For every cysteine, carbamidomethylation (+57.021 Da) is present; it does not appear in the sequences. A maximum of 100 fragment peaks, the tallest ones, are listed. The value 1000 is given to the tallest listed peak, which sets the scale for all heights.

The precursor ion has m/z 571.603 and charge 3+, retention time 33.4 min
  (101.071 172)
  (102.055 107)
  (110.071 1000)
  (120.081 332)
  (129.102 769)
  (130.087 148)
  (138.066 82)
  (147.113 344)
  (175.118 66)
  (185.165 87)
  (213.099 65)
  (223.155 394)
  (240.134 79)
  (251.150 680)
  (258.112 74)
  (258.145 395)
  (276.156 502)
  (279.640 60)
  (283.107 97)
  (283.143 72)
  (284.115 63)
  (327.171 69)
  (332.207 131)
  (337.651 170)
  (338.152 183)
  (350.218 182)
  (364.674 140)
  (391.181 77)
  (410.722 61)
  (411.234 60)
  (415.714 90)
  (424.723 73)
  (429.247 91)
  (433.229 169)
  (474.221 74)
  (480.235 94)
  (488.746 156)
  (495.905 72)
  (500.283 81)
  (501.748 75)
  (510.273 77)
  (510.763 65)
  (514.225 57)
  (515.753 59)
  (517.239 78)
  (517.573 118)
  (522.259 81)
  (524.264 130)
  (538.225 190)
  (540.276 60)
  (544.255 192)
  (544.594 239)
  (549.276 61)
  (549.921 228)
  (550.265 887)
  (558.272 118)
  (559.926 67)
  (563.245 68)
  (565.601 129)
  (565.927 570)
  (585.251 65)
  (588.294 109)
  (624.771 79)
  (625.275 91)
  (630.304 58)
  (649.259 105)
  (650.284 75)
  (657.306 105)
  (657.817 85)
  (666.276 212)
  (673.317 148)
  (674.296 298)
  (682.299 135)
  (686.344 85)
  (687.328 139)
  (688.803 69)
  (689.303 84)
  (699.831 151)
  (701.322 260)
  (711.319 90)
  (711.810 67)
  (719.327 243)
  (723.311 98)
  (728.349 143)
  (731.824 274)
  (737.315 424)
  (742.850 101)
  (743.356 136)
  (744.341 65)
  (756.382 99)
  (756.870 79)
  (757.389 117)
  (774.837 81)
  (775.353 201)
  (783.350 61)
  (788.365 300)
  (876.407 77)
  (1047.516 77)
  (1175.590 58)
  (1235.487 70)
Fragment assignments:
- immonium Q, 101.071
- immonium E, 102.055
- immonium H, 110.071
- y1-H2O, 129.102
- y1-NH3, 130.087
- y1, 147.113
- a2, 223.155
- b2, 251.150
- y2-H2O, 258.145
- y2, 276.156
- b3-H2O, 332.207
- b3, 350.218
- y3, 391.181
- b8-H2O++, 415.714
- y4-CH4SO, 474.221
- b9-NH3++, 480.235
- b9++, 488.746
- b10-NH3++, 515.753
- b10++, 524.264
- parent-CH4SO+++, 550.265
- parent-H2O+++, 565.601
- parent-NH3+++, 565.927
- b11++, 588.294
- y5, 666.276
- y6-CH4SO, 673.317
- y12++, 682.299
- y13-CH4SO++, 699.831
- b13++, 719.327
- y13-NH3++, 723.311
- y13++, 731.824
- y6, 737.315
- b14-H2O++, 774.837
- y14++, 788.365
- b10, 1047.516
- b11, 1175.590
- y11, 1235.487
Call: HLVKED(-18.01)GSQAQM(+15.99)DEK (0.45); HLVKE(-18.01)DGSQAQM(+15.99)DEK (0.25); HLVKEDGS(-18.01)QAQM(+15.99)DEK (0.20)
The site of the modification is ambiguous.

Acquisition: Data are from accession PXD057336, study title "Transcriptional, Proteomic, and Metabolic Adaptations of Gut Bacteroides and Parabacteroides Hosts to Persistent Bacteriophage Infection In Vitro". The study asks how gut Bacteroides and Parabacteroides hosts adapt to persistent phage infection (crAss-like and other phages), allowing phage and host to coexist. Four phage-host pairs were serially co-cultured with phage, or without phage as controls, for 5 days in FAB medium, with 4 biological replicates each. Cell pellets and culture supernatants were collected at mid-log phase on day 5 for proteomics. The proteins underwent trypsin digestion. The peptide ions were fragmented by HCD; the mass spectrometer was Orbitrap Exploris 480.